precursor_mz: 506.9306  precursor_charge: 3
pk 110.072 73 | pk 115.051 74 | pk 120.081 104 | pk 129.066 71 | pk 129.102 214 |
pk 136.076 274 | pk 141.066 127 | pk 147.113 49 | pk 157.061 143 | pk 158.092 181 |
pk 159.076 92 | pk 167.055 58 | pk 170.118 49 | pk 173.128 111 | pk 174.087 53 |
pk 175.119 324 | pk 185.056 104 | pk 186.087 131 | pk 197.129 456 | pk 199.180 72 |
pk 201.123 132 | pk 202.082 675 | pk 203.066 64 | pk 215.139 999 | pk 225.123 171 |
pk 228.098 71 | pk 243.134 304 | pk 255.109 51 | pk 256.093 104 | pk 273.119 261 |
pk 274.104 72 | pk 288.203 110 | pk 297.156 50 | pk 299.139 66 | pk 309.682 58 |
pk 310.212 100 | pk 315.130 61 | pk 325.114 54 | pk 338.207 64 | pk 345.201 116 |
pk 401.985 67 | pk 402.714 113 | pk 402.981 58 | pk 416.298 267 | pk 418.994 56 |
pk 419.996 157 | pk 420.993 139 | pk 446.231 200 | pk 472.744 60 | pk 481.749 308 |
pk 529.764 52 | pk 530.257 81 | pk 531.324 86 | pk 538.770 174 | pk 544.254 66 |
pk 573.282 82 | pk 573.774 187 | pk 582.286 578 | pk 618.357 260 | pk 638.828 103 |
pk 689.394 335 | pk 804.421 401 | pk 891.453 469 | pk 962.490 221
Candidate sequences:
#1 ELISNASDASDKLR: 0.99
Elemental formula: C62H107N19O25
Precursor error: +0.9 ppm
Share of listed intensity explained: 76%
Bonds covered: 12 of 13
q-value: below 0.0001
Protein match: Chaperone protein HtpG (htpG, B6EHJ9)
Observed mass: 1517.770 Da
Residues whose order the peaks leave open: E1-L2
Fragment matches:
pk 110.072 73 [?] | pk 115.051 74 [?] | pk 120.081 104 [?] | pk 129.066 71 [?] | pk 129.102 214 [?] |
pk 136.076 274 [?] | pk 141.066 127 [internal AS-H2O] | pk 147.113 49 [?] | pk 157.061 143 [?] | pk 158.092 181 [y1-NH3] |
pk 159.076 92 [internal AS] | pk 167.055 58 [?] | pk 170.118 49 [?] | pk 173.128 111 [internal IS-CO] | pk 174.087 53 [internal SN-CO] |
pk 175.119 324 [y1] | pk 185.056 104 [internal SD-H2O] | pk 186.087 131 [internal NA] | pk 197.129 456 [?] | pk 199.180 72 [?] |
pk 201.123 132 [internal IS] | pk 202.082 675 [internal SN] | pk 203.066 64 [internal SD] | pk 215.139 999 [a2] | pk 225.123 171 [b2-H2O] |
pk 228.098 71 [?] | pk 243.134 304 [b2] | pk 255.109 51 [internal SNA-H2O] | pk 256.093 104 [internal ASD-H2O] | pk 273.119 261 [internal SNA] |
pk 274.104 72 [internal ASD] | pk 288.203 110 [y2] | pk 297.156 50 [?] | pk 299.139 66 [?] | pk 309.682 58 [y5++] |
pk 310.212 100 [?] | pk 315.130 61 [?] | pk 325.114 54 [?] | pk 338.207 64 [b3-H2O] | pk 345.201 116 [y6++] |
pk 401.985 67 [?] | pk 402.714 113 [y7++] | pk 402.981 58 [?] | pk 416.298 267 [y3] | pk 418.994 56 [?] |
pk 419.996 157 [?] | pk 420.993 139 [?] | pk 446.231 200 [y8++] | pk 472.744 60 [y9-H2O++] | pk 481.749 308 [y9++] |
pk 529.764 52 [y10-H2O++] | pk 530.257 81 [y10-NH3++] | pk 531.324 86 [y4] | pk 538.770 174 [y10++] | pk 544.254 66 [?] |
pk 573.282 82 [y11-H2O++] | pk 573.774 187 [y11-NH3++] | pk 582.286 578 [y11++] | pk 618.357 260 [y5] | pk 638.828 103 [y12++] |
pk 689.394 335 [y6] | pk 804.421 401 [y7] | pk 891.453 469 [y8] | pk 962.490 221 [y9]

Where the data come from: Species of origin: Aliivibrio salmonicida LFI1238. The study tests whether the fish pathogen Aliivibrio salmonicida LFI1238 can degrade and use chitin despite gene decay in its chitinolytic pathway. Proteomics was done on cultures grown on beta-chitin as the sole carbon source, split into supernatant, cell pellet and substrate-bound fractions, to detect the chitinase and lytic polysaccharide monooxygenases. Experimental condition: strain: LFI1238; medium: minimal medium with 1% beta-chitin as sole carbon source; time: mid-exponential phase. The protease here was trypsin. The instrument in this experiment was Q Exactive; ions were fragmented by HCD.